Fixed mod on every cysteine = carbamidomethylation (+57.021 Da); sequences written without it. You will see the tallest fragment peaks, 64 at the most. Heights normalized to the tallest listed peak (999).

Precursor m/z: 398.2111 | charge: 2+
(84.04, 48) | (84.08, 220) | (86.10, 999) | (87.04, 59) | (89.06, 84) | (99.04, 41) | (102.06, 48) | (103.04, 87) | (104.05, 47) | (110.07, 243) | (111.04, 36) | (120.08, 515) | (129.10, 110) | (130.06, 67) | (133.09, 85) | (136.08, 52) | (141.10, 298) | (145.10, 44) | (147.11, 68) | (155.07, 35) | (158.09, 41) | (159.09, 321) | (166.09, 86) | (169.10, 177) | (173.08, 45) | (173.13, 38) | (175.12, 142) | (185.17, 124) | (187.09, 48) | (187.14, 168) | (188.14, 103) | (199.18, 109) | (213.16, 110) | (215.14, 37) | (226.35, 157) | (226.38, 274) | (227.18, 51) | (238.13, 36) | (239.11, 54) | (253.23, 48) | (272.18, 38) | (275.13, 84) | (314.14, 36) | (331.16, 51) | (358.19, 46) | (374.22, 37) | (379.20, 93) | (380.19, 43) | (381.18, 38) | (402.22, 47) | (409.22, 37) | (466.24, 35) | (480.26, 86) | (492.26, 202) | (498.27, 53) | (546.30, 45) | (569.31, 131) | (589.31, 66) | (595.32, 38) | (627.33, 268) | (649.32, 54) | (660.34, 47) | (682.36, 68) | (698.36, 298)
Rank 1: PAFASFR
ID confidence: 0.98
Chemical formula: C38H54N10O9; Monoisotopic mass: 794.4075 Da; Precursor mass error: +0.2 ppm; Intensity explained: 26%; Bonds covered: 5 of 6; Protein's organism: Homo sapiens; Observed mass: 794.408 Da; Order not shown by the fragments: S5-F6
Peak identities:
120.08 imm. F
698.36 y6
141.10 a2
627.33 y5
169.10 b2
175.12 y1
480.26 y4
158.09 y1-17
409.22 y3

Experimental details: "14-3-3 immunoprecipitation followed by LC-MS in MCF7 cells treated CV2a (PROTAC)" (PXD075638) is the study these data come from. Organism: Homo sapiens. Experimental condition: strain: MCF7; material: cells; extract: pan-14-3-3 immunoprecipitation. The proteins were cleaved with trypsin. Fragmentation: HCD; instrument: Orbitrap Exploris 480.